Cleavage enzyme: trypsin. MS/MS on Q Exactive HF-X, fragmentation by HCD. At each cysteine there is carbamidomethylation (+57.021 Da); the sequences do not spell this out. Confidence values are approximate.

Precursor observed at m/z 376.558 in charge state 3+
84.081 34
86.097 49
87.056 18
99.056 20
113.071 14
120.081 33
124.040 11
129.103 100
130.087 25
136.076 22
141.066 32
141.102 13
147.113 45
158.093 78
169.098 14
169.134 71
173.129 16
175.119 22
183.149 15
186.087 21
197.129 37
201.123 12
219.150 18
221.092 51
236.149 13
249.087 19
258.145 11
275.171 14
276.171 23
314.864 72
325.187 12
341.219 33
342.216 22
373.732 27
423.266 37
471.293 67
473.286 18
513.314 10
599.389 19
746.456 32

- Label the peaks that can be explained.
  147.113	y1
275.171	y2
471.293	y4
236.149	y4++
599.389	y5
746.456	y6
373.732	y6++
423.266	y7++
314.864	y8+++
186.087	b2
129.103	y1-H2O
130.087	y1-NH3
258.145	y2-NH3
87.056	a1
158.093	a2
325.187	int. PVQ
84.081	imm. K-NH3
120.081	imm. F

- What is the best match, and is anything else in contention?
  - NAPVFKPVQK	99%